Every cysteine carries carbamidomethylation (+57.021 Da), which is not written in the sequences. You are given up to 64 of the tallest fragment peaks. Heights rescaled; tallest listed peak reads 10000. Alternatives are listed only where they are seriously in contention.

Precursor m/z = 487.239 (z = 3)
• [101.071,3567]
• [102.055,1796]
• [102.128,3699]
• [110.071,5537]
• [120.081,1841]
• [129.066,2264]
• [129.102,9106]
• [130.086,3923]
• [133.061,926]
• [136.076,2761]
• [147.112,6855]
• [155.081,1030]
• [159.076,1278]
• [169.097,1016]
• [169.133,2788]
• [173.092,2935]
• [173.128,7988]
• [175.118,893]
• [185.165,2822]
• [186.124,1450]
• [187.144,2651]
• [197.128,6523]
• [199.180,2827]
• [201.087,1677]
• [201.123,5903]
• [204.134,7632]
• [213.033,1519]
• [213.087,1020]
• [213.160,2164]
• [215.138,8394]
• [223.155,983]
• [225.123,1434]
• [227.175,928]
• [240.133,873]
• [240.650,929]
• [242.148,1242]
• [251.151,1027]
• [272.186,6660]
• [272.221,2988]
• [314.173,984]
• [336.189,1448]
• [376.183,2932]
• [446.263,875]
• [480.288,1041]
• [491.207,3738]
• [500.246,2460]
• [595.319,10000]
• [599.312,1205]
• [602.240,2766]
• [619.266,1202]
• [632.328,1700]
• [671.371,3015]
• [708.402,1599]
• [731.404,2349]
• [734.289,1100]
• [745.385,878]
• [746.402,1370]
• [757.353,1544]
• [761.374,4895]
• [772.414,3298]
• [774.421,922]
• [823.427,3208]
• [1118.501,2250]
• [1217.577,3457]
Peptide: EIVRDLDQDGDGK
Certainty: 99%
Mods: none; Chemical formula: C59H98N18O25; Explained intensity: 44%; Protein match: 45 kDa calcium-binding protein (sdf4, Q7ZUC2); Position in protein: 234-246; Taxon: Danio rerio; Precursor neutral mass: 1458.695 Da
Identified fragments: imm. Q = 101.071, a1 = 102.055, y1-H2O = 129.102, y1-NH3 = 130.086, y1 = 147.112, y2-H2O = 186.124, y2 = 204.134, a2 = 215.138, b2-H2O = 225.123, b4-H2O++ = 240.650, y4 = 376.183, b4-H2O = 480.288, y5 = 491.207, internal RDLD = 500.246, b5-H2O = 595.319, y6-NH3 = 602.240, y6 = 619.266, b6-H2O = 708.402, y7 = 734.289, b7-H2O = 823.427, y10 = 1118.501, y11 = 1217.577

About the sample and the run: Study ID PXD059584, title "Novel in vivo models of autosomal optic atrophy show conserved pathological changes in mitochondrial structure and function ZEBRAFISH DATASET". Organism of origin: Danio rerio. The sample: material: larval heads. Digested with trypsin. Tandem mass spectra were obtained on Q Exactive. Fragments with a clear isotope pattern were recalculated as singly charged ions.